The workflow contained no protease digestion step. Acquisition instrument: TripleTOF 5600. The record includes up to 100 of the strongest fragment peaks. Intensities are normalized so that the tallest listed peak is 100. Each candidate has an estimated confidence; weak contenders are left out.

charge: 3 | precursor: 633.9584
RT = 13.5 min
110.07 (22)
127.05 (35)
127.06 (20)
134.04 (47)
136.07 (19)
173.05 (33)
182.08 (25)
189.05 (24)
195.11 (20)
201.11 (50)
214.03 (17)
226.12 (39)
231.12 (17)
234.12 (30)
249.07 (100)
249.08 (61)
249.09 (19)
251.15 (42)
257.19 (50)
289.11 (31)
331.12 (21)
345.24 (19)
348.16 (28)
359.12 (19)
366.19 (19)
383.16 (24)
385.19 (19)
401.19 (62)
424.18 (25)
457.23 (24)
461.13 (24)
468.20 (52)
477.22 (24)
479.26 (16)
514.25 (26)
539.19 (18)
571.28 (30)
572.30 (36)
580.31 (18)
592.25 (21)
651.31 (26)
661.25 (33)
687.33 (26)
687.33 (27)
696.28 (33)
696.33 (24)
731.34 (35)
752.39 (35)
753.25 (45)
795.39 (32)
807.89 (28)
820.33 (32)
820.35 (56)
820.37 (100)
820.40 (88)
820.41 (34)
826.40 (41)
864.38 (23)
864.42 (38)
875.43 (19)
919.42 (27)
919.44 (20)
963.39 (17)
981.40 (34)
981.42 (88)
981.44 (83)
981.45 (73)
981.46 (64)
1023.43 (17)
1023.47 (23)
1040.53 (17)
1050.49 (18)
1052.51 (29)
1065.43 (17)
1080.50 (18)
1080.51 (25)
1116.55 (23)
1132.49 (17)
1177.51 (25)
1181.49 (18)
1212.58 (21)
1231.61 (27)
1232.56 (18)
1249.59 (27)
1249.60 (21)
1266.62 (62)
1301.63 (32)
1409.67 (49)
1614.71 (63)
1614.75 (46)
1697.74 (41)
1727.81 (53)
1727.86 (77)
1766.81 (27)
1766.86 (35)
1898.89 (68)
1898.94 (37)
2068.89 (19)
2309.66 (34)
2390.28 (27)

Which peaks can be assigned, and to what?
imm. H (110.07), y1 (134.04), b2 (173.05), y2 (249.07), y3-H2O (359.12), b4-H2O (383.16), int(DLDL) (457.23), int(LDLH) (479.26), b5 (514.25), b6 (651.31), y6-H2O (687.33), b7 (752.39), y14++ (807.89), y7 (820.37), b15++ (826.40), y15++ (864.42), b16-NH3++ (875.43), y8 (919.44), b9-H2O (963.39), b9 (981.42), a10 (1052.51), b10 (1080.50), b11-H2O (1177.51), y11-NH3 (1232.56), y11 (1249.59), y14 (1614.71), y15 (1727.81), b16 (1766.81)

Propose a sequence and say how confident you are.
GDLDLHTNDVDKSLQDD
Est. probability: 99%